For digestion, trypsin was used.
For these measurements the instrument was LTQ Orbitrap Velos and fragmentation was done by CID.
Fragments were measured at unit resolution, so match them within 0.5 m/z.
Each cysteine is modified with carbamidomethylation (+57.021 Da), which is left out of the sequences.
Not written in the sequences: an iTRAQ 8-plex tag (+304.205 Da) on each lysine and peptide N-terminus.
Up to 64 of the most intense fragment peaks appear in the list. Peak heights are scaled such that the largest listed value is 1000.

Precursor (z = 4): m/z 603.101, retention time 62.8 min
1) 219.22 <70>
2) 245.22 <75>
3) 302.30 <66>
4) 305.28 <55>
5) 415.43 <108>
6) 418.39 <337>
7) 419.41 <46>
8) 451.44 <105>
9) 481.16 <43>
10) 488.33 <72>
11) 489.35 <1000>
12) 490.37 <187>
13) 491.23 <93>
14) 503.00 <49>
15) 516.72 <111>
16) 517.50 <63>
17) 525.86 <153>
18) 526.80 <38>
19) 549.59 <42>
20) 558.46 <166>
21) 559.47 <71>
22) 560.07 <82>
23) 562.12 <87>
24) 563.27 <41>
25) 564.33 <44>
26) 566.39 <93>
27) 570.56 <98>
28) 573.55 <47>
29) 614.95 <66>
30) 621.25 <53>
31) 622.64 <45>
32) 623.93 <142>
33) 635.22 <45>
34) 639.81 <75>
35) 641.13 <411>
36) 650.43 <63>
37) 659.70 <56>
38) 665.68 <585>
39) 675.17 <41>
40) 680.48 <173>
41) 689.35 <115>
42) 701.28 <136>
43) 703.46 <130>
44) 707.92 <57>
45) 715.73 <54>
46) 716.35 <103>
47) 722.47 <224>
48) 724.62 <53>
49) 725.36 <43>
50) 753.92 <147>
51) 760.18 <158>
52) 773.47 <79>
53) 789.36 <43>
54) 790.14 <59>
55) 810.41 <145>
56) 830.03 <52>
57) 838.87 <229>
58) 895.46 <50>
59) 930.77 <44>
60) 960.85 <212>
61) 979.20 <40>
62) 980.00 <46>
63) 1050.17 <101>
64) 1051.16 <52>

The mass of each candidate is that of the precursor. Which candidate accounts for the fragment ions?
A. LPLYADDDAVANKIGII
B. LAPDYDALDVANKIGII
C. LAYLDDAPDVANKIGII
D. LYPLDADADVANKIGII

Answer: B, LAPDYDALDVANKIGII. Matched b and y ion counts: 9 for A, 16 for B, 11 for C and 10 for D.

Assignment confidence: 99%
Annotation:
y2: 245.22
y3: 302.30
y4: 415.43
b1: 418.39
b1 isotope: 419.41
b2: 489.35
b2 isotope: 490.37
b7(2+): 525.86
a3: 558.46
y8(2+): 566.39
y9(2+): 623.93
b9(2+): 639.81
y10(2+) or b10-H2O(2+): 680.48
b10(2+): 689.35
b4: 701.28
y15(2+): 960.85